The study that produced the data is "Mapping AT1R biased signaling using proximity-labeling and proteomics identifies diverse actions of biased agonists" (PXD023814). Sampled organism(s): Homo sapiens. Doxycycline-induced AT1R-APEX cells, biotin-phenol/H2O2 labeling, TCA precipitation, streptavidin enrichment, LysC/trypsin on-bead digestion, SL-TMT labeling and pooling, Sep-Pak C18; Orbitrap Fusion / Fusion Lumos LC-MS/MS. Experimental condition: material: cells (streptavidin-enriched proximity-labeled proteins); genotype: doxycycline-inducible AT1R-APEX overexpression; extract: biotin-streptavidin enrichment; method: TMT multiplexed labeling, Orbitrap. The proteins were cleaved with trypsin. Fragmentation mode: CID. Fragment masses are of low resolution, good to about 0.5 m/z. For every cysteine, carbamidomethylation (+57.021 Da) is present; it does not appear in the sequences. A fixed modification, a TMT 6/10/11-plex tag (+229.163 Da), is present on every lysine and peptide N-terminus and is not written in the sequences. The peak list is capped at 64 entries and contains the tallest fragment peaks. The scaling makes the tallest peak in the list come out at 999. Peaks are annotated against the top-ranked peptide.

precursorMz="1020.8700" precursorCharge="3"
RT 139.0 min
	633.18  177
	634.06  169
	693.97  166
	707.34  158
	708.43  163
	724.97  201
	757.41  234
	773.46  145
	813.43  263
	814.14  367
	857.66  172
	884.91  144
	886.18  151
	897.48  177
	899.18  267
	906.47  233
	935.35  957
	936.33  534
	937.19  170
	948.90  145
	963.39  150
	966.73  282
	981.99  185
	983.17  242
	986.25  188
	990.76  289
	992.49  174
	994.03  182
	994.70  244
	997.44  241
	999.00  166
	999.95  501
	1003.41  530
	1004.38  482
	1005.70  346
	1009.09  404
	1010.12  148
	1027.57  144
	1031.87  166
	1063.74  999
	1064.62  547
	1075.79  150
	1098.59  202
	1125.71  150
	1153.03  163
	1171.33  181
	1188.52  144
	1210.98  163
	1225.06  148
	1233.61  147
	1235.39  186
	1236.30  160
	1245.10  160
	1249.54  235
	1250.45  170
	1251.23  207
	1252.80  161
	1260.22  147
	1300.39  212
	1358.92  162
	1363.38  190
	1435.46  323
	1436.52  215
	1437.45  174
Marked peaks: {"y6": 935.35, "y8": 1249.54, "y10": 1435.46, "y19^2": 1252.80, "y21^2": 1358.92, "b12^2": 813.43, "b14^2": 906.47, "b15^2": 999.95, "b10^2 or y4-H2O": 707.34, "b16^2 or y7": 1063.74, "y6 isotope": 936.33, "y8 isotope": 1250.45, "y10 isotope": 1436.52}
Possible peptides:
* DPDVNM(+15.99)LHVFVLGEWQPIEYGK - probable, 90%
Mods: oxidation on M6; Elemental formula: C136[13C]8H216N30[15N]2O39S; Theoretical neutral mass: 3059.5832 Da; Precursor mass error: +1.6 ppm; Bonds covered: 6 of 21; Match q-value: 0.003; Neutral mass: 3059.588 Da; Stretches of unproven order: P2-D3, V4-L12, G13-E14, P17-K22